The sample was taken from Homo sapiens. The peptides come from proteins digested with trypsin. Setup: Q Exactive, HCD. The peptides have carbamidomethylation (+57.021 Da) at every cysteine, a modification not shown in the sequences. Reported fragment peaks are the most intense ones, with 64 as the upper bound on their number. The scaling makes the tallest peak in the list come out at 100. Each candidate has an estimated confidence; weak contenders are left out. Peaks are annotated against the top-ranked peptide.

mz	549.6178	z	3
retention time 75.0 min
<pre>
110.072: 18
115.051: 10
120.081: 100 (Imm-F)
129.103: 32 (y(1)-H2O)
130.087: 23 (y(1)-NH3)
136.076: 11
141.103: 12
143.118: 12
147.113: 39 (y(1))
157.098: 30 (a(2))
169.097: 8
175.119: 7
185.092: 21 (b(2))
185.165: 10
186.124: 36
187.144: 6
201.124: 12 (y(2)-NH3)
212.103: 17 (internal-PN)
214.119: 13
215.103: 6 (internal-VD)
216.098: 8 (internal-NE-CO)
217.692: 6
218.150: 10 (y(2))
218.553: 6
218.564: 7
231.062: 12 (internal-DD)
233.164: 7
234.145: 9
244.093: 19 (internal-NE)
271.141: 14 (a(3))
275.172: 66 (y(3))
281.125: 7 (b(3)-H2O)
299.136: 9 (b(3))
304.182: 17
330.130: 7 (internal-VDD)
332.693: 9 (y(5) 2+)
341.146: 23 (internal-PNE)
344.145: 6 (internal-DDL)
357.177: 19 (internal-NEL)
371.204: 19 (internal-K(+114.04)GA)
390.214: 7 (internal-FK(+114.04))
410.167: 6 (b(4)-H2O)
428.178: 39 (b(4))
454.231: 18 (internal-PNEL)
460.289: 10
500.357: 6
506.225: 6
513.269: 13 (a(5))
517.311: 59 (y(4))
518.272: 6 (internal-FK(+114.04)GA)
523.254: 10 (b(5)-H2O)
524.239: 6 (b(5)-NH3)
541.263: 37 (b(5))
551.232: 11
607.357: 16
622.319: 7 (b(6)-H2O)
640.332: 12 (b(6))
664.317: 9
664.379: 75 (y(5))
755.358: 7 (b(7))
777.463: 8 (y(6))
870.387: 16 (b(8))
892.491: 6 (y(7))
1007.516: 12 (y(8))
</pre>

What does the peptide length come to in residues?
14 residues long.

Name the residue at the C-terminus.
Lysine (K).

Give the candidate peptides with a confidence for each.
SPNELVDDLFK(+114.04)GAK, probability 0.99

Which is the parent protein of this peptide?
NSFL1 cofactor p47 (NSFL1C, Q9UNZ2), residues 114 to 127.

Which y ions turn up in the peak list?
y1, y2, y3, y4, y5, y6, y7 and y8.